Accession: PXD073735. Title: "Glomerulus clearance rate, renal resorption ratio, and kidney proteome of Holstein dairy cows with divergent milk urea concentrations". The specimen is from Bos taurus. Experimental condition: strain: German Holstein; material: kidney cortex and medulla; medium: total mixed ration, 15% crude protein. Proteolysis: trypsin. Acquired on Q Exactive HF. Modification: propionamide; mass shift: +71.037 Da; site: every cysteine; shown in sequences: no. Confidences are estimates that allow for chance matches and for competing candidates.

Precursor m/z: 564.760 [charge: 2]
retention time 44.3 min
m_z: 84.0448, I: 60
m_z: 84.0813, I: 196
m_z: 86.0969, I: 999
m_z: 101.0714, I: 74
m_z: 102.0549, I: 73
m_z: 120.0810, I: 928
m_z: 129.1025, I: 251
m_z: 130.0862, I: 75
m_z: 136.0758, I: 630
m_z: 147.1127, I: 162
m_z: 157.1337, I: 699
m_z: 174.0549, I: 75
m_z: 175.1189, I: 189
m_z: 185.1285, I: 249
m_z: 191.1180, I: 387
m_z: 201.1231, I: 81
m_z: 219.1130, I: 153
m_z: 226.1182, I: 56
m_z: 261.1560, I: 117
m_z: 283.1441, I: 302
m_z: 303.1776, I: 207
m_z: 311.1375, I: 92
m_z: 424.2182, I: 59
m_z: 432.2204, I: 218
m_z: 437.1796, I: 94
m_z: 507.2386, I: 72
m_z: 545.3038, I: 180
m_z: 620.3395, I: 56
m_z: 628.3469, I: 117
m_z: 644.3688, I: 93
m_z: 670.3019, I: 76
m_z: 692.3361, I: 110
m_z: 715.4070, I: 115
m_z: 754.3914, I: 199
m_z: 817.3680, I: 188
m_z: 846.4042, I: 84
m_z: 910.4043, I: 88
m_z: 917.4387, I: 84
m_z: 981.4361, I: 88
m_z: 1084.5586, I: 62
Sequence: FAW[Dioxidation]M[Oxidation]IEQR
Posterior probability: 0.90
Alternatives: nothing close
Elemental formula: C50H73N13O15S | Bonds covered: 7 of 7 | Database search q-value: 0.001 | From protein: Lysophosphatidic acid phosphatase type 6 (ACP6, A6H757) | Residues whose order the peaks leave open: none
What each peak is: imm L/I (86.10); imm F (120.08); a2 (191.12); y3 (432.22); y2 (303.18); y1 (175.12); y4 (545.30); b2 (219.11); y5 (692.34); b3 (437.18); y7 (981.44); y6 (910.40); y6-64 (846.40); imm Q (101.07); imm E (102.05); imm E-18 (84.04)